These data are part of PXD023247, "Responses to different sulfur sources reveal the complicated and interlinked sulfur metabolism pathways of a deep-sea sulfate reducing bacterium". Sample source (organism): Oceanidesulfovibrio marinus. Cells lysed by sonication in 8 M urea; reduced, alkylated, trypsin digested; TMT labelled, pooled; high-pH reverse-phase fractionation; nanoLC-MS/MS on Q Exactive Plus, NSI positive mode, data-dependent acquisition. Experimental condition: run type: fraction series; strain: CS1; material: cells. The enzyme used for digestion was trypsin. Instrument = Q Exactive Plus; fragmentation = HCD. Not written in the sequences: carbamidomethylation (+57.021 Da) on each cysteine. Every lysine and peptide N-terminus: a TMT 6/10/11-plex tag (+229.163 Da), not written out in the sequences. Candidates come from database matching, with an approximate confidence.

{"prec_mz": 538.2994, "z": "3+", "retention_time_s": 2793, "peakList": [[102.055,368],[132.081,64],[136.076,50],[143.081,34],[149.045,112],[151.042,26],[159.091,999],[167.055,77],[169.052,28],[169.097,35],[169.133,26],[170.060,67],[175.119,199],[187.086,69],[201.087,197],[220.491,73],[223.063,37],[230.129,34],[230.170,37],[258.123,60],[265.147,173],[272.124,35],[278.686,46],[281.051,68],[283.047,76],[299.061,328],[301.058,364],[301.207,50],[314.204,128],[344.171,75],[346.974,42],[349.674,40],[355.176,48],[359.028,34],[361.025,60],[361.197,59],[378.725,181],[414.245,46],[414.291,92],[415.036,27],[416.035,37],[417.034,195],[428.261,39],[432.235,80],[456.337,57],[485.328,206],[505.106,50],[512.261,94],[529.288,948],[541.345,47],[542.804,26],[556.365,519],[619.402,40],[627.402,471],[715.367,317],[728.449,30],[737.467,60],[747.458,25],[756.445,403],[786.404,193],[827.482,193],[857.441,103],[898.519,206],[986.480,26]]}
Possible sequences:
1) AIAAAEAAWPAWR 99%
Chemical formula: C73[13C]4H114N19[15N]O18
Calculated mass: 1611.8725 Da
Precursor mass error: +2.4 ppm
Intensity explained: 71%
Order taken from the database: none
Annotation: 102.06 (imm(E)); 143.08 (AA internal); 159.09 (imm(W)); 169.10 (PA internal); 175.12 (y1); 201.09 (AE internal); 230.13 (AW-CO internal); 230.17 (cleaved tag); 258.12 (AW internal); 265.15 (y4 2+); 272.12 (AAE internal); 301.21 (b1); 344.17 (y2-NH3); 349.67 (y5-NH3 2+); 355.18 (AWP internal); 361.20 (y2); 414.29 (b2); 432.24 (y3); 485.33 (b3); 512.26 (y4-NH3); 529.29 (y4); 556.37 (b4); 627.40 (b5); 715.37 (y5); 728.45 (a6); 756.45 (b6); 786.40 (y6); 827.48 (b7); 857.44 (y7); 898.52 (b8); 986.48 (y8)